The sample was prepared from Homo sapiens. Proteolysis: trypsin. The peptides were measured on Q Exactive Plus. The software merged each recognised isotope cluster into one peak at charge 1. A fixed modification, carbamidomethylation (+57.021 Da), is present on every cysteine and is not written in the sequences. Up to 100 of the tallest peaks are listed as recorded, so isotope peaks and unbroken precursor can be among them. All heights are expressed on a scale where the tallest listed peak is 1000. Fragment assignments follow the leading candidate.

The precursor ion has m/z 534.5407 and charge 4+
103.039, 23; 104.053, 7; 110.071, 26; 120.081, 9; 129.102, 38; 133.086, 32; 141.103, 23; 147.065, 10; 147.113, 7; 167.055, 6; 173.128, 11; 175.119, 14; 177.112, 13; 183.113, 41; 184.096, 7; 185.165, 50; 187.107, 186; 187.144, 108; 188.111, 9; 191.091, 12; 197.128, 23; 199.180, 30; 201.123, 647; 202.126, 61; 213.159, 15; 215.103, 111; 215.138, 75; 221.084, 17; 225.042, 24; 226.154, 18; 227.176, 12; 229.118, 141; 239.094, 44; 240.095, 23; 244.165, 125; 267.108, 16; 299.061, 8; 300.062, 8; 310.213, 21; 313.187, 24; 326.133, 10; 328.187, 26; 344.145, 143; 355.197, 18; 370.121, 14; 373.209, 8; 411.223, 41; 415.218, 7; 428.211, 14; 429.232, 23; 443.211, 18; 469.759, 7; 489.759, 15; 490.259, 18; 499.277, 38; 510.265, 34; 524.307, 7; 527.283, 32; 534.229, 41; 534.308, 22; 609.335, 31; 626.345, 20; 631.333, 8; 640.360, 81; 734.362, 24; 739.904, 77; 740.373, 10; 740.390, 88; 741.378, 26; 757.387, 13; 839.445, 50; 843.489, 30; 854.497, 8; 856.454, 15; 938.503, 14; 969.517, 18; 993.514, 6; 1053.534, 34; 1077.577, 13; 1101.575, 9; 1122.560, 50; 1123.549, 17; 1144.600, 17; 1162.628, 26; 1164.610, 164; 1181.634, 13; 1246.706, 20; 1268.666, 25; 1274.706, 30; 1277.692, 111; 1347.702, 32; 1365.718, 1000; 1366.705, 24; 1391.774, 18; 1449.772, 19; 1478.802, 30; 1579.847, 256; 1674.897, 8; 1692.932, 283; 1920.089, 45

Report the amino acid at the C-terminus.
Residue: lysine (K).

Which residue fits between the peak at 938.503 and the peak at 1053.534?
Difference 115.031, in line with aspartate (D) (residue mass 115.027).

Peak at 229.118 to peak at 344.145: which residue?
Spacing 115.027 -> aspartate (D), residue mass 115.027.

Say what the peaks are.
147.113 = y1 | 244.165 = y2 | 373.209 = y3 | 187.107 = y3²⁺ | 510.265 = y4 | 609.335 = y5 | 740.373 = y6 | 839.445 = y7 | 938.503 = y8 | 469.759 = y8²⁺ | 1053.534 = y9 | 1181.634 = y10 | 1268.666 = y11 | 1365.718 = y12 | 1478.802 = y13 | 739.904 = y13²⁺ | 1579.847 = y14 | 1692.932 = y15 | 229.118 = b2 | 344.145 = b3 | 443.211 = b4 | 631.333 = b17³⁺ | 129.102 = y1-H2O | 226.154 = y2-H2O | 355.197 = y3-H2O | 411.223 = y7-H2O²⁺ | 1164.610 = y10-NH3 | 1347.702 = y12-H2O | 326.133 = b3-H2O | 201.123 = a2 | 415.218 = a4 | 185.165 = VI-CO internal | 187.144 = IT-CO internal | 197.128 = IT-H2O internal | 213.159 = VI internal | 215.103 = DV internal | 215.138 = IT internal | 267.108 = HE internal | 313.187 = PSK internal | 328.187 = LDV internal | 428.211 = PSKD internal | 429.232 = DVIT internal | 527.283 = PSKDV internal | 104.053 = M immonium | 110.071 = H immonium | 202.126 = a2 13C

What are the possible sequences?
DLDVITIPSKDVVMVHEPK
Probability: 99%

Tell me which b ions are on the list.
b2, b3, b4 and b17.